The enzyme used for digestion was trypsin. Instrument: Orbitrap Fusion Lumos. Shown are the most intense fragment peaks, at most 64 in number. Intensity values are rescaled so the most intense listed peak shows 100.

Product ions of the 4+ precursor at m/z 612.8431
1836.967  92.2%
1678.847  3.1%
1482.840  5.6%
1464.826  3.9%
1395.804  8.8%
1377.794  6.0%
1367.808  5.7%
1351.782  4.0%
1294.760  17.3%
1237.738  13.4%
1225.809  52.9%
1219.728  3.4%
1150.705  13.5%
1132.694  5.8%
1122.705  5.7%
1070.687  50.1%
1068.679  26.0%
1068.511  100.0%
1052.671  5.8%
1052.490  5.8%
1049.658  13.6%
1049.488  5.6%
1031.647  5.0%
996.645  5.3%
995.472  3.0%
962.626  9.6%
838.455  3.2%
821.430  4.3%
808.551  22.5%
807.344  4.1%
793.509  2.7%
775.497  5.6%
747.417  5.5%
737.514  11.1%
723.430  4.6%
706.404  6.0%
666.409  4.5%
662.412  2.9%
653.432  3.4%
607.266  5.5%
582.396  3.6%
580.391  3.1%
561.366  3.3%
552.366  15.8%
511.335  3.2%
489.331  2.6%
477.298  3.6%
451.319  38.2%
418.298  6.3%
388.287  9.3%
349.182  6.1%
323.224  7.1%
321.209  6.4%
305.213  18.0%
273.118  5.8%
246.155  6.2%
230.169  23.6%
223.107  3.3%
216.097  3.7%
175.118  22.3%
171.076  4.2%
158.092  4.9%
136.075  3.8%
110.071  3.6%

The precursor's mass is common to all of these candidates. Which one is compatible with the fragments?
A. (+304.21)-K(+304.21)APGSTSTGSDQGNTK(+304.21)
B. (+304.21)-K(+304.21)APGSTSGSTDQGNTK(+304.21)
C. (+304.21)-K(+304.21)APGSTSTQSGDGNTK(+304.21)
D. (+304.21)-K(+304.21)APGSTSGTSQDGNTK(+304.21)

Option D, (+304.21)-K(+304.21)APGSTSGTSQDGNTK(+304.21). Matched b and y ions: 12 for A, 12 for B, 11 for C and 14 for D.

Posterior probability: 0.99
Peak assignments: 451.319 y1 | 552.366 y2 | 666.409 y3 | 723.430 y4 | 838.455 y5 | 737.514 b1 | 808.551 b2 | 962.626 b4 | 1049.658 b5 | 1150.705 b6 | 1237.738 b7 | 1294.760 b8 | 1395.804 b9 | 1482.840 b10 | 706.404 y4-NH3 | 821.430 y5-NH3 | 1031.647 b5-H2O | 1132.694 b6-H2O | 1219.728 b7-H2O | 1377.794 b9-H2O | 1464.826 b10-H2O | 1122.705 a6 | 1367.808 a9 | 273.118 int GNT | 305.213 tag ion